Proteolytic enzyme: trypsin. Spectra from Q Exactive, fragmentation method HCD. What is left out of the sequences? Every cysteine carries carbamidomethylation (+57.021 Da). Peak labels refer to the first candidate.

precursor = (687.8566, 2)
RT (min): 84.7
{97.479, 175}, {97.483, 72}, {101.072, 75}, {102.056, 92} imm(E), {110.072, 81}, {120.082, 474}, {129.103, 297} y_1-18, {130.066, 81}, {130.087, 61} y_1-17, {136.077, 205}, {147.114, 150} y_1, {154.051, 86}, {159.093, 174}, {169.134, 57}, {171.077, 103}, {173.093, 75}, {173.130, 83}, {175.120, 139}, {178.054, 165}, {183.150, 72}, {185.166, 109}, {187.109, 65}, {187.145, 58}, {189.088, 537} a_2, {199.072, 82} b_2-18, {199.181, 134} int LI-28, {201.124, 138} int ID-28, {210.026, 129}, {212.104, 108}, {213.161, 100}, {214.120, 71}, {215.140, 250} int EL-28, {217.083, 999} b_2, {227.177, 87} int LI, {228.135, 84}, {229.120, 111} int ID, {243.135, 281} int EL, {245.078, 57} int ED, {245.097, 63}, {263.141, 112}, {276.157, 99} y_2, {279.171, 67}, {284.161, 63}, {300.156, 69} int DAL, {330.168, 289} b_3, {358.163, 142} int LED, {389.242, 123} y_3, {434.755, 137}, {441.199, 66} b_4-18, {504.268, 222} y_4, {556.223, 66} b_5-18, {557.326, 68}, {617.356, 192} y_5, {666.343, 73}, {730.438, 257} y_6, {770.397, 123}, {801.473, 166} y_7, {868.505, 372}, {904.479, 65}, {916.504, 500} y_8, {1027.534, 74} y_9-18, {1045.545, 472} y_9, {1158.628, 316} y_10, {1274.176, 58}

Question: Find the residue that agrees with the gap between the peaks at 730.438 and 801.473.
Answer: Gap: 71.035 | Match: alanine (A) | Residue mass: 71.037

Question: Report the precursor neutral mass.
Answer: 1373.699 Da, the result of (m/z minus 1.00728) times 2.

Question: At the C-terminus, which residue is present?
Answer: Lysine (K)

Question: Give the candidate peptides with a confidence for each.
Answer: SELEDALIDLEK
Confidence in the match: 99%

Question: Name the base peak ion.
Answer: m/z 217.083, ion b_2, the first 2 residues (SE), charge 1+.

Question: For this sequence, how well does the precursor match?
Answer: The calculated m/z equals 687.8536; accordingly, the error equals +4.4 ppm.

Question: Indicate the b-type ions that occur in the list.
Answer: b2 and b3.